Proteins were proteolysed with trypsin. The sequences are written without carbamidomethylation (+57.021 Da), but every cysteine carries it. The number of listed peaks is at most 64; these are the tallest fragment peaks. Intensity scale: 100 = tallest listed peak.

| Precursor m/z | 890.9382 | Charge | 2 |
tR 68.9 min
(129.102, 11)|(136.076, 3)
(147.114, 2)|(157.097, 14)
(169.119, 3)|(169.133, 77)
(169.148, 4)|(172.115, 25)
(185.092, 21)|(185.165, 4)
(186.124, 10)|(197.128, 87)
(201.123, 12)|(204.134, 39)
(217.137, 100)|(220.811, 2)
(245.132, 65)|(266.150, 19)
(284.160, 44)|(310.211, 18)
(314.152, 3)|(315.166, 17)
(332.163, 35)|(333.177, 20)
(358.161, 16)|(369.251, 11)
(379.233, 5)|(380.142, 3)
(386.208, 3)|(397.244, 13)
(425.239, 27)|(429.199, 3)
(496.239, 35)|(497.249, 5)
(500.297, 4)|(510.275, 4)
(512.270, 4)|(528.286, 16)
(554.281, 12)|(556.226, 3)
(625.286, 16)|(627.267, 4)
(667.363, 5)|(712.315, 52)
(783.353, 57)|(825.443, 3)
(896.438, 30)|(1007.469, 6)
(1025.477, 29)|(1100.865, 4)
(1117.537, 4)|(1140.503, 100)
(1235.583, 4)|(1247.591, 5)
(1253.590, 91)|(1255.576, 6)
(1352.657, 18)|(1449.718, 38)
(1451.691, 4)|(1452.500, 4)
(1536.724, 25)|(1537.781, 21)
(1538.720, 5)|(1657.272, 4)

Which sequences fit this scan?
  MLSPVIDELASEYEGK [near certain, 99%]

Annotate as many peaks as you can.
129.10 (y_1-H2O+), 136.08 (immonium Y), 147.11 (y_1+), 157.10 (internal SP-CO), 169.13 (internal PV-CO), 185.09 (internal SP), 186.12 (y_2-H2O+), 197.13 (internal PV), 201.12 (internal LS), 204.13 (y_2+), 217.14 (a_2+), 245.13 (b_2+), 266.15 (internal SPV-H2O), 284.16 (internal SPV), 310.21 (internal PVI), 314.15 (b_3-H2O+), 315.17 (y_3-H2O+), 332.16 (b_3+), 333.18 (y_3+), 358.16 (internal IDE), 380.14 (internal SEY), 397.24 (internal LSPV), 425.24 (internal PVID), 429.20 (internal DELA), 496.24 (y_4+), 497.25 (y_4+ M+1), 500.30 (a_5+), 510.28 (b_5-H2O+), 528.29 (b_5+), 554.28 (internal PVIDE), 625.29 (y_5+), 667.36 (internal PVIDEL), 712.32 (y_6+), 783.35 (y_7+), 896.44 (y_8+), 1007.47 (y_9-H2O+), 1025.48 (y_9+), 1140.50 (y_10+), 1235.58 (y_11-H2O+), 1253.59 (y_11+), 1352.66 (y_12+), 1449.72 (y_13+)

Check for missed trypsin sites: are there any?
No, none.

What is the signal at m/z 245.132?
At m/z 245.132 the ion is b_2+, which denotes the first 2 residues (ML), charge 1+.

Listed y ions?
y1, y2, y3, y4, y5, y6, y7, y8, y9, y10, y11, y12 and y13.